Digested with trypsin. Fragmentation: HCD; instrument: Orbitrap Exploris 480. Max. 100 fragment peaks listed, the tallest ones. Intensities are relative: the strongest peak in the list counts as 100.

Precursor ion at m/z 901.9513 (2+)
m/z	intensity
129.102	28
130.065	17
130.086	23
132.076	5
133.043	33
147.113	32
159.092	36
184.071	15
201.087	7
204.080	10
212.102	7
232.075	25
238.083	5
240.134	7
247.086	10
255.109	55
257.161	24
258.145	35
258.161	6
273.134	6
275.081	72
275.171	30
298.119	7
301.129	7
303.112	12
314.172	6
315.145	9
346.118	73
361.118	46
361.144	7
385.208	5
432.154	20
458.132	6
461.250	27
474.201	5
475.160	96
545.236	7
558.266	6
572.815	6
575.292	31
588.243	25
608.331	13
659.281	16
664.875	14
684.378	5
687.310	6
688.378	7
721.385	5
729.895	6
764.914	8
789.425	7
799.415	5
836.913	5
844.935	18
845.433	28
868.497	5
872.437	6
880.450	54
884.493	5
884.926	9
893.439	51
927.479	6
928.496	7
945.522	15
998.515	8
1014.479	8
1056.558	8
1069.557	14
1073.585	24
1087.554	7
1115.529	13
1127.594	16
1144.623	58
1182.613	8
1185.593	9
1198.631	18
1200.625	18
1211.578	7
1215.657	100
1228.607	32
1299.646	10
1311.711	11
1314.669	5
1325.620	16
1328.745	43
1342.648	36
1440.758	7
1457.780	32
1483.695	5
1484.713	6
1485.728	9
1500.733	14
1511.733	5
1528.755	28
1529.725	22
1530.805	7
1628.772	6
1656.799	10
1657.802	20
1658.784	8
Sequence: [Carbamyl]-AC[Carbamidomethyl]AEIAAQRTINWQK
How sure: 90%
Modifications: carbamylation on the N-terminus and carbamidomethylation on C2
Monoisotopic mass: 1801.8894 Da
Precursor mass error: -0.7 ppm
Stretches of unproven order: none
Marked peaks: y1-H2O 129.102, y1-NH3 130.086, immonium C(cam) 133.043, y1 147.113, immonium W 159.092, int(AE) 201.087, int(C[Carbamidomethyl]A-CO) 204.080, int(C[Carbamidomethyl]A) 232.075, a2 247.086, y2-H2O 257.161, y2-NH3 258.145, int(NW-CO) 273.134, b2 275.081, y2 275.171, int(NW) 301.129, int(AEI) 314.172, int(WQ) 315.145, b3 346.118, int(C[Carbamidomethyl]AE) 361.118, int(AEIA) 385.208, y3 461.250, int(C[Carbamidomethyl]AEI) 474.201, b4 475.160, b10 2+ 558.266, y9 2+ 572.815, y4 575.292, b5 588.243, y10 2+ 608.331, b6 659.281, y11 2+ 664.875, y5 688.378, y13 2+ 764.914, y6 789.425, y14 2+ 844.935, y14 2+ isotope 845.433, prec-NH3 2+ 893.439, y7-NH3 928.496, y7 945.522, b9 1014.479, y8-NH3 1056.558, y8 1073.585, b10 1115.529, y9-NH3 1127.594, y9 1144.623, y10-NH3 1198.631, b11-NH3 1211.578, y10 1215.657, b11 1228.607, y11-NH3 1311.711, b12-NH3 1325.620, y11 1328.745, b12 1342.648, y12-NH3 1440.758, y12 1457.780, b14 1656.799, b14 isotope 1657.802